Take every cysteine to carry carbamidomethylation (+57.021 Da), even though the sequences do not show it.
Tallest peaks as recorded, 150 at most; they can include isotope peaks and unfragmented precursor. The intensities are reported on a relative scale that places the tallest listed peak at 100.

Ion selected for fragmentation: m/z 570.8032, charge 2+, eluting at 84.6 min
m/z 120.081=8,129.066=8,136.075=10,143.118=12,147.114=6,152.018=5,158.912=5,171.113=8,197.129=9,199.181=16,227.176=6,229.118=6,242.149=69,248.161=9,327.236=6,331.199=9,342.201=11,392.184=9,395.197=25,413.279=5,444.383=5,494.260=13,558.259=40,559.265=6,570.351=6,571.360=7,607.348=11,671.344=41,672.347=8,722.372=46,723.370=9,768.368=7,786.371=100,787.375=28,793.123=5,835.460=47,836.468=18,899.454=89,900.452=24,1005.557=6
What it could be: {"AGILDLYM[+15.9949]TK": 0.99}
Formula: C51H85N11O16S
Calculated monoisotopic mass: 1139.5896 Da
Matched intensity: 92%
Organism: Ramazzottius varieornatus
Residues the ladder does not order: A1-G2
Assigned peaks:
y6	786.371
y7	899.454
b3	242.149
y7-CH4SO	835.460
y6-CH4SO	722.372
y5	671.344
y4	558.259
y6 M+1	787.375
y3	395.197
y7 M+1	900.452
y7-CH4SO M+1	836.468
internal-IL-CO	199.181
y4-CH4SO	494.260
internal-GI-CO	143.118
y5-CH4SO	607.348
internal-ILD	342.201
imm. Y	136.075
internal-DLY	392.184
y3-CH4SO	331.199
y2	248.161
y6-CH4SO M+1	723.370
y5 M+1	672.347
b2	129.066
internal-GI	171.113
y6-H2O	768.368
y1	147.114
internal-IL	227.176
y9-CH4SO	1005.557
y4 M+1	559.265
internal-LD	229.118

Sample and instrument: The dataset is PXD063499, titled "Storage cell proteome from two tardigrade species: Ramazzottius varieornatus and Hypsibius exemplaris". The study covers Ramazzottius varieornatus and Hypsibius exemplaris. Storage cells from 100 starved adults per replicate isolated in HBSS, filtered (35 µm), processed with iST kit (lysis, trypsin digestion); nanoLC C18 120 min gradient, Orbitrap Exploris 480 with FAIMS (CV -45/-60), DDA HCD. Sample details: material: storage cells; treatment: starved 48 h. Proteolysis was carried out with trypsin. Fragment spectra were generated by HCD and measured on Orbitrap Exploris 480.